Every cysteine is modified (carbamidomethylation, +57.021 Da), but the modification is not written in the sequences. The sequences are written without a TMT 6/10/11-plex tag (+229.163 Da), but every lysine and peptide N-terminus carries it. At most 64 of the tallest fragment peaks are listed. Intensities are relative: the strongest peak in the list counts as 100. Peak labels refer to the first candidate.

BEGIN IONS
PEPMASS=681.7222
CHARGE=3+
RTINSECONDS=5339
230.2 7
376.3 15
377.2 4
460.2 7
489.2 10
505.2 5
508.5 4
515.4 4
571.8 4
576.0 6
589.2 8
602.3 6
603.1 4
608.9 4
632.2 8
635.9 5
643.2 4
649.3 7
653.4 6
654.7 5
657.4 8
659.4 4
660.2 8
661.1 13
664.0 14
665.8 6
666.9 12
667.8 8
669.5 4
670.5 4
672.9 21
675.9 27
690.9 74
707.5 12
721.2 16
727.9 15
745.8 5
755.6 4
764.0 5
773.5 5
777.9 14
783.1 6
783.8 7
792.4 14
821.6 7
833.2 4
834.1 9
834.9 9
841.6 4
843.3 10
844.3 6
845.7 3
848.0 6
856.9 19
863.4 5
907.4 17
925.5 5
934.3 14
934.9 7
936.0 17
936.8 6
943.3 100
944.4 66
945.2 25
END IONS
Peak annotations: none made
Best hit: unknown
Measured neutral mass: 2042.145 Da

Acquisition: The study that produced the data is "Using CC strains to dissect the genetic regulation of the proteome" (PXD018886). The specimen is from Mus musculus. Experimental condition: material: liver; strain: Collaborative Cross inbred strains (mixed); mixed: 10 Collaborative Cross mice of both sexes plus pooled reference channel. Protease used: trypsin. Tandem mass spectra were obtained on Orbitrap Fusion Lumos by means of CID fragmentation. Low-resolution MS/MS; allow 0.5 m/z on fragment masses.